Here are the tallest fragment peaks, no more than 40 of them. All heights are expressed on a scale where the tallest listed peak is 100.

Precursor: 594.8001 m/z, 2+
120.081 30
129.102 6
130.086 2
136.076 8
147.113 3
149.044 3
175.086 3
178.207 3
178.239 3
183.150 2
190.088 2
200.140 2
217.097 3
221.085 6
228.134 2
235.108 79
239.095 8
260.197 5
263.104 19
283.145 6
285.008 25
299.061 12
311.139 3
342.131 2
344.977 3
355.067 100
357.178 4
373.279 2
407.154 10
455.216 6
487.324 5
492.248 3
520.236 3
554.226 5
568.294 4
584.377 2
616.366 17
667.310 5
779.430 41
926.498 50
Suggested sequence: DFFYENILK
Certainty: 99%
Chemical formula: C58H81N11O16; Error: -0.5 ppm; Matched intensity: 61%; Bonds covered: 7 of 8; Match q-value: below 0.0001; Order taken from the database: D1-F2
Fragment ions:
mz,ion
120.081,F immonium
129.102,y1-18
130.086,y1-17
136.076,Y immonium
147.113,y1
200.140,int(NI-28)
228.134,int(NI)
235.108,a2
260.197,y2
263.104,b2
283.145,int(FY-28)
311.139,int(FY)
357.178,int(ENI)
373.279,y3
407.154,int(YEN)
487.324,y4
520.236,int(YENI)
554.226,int(FYEN)
616.366,y5
779.430,y6
926.498,y7

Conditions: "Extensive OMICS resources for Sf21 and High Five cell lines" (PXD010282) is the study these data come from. The study covers Spodoptera frugiperda and Trichoplusia ni. Sample conditions: strain: High Five; material: cells; extract: tryptic peptides, high pH reversed-phase prefractionated; method: MaxQuant Andromeda peak list, HCD FTMS. Cleavage enzyme: trypsin. Fragment m/z values are singly charged equivalents where a charge could be assigned, and as recorded otherwise.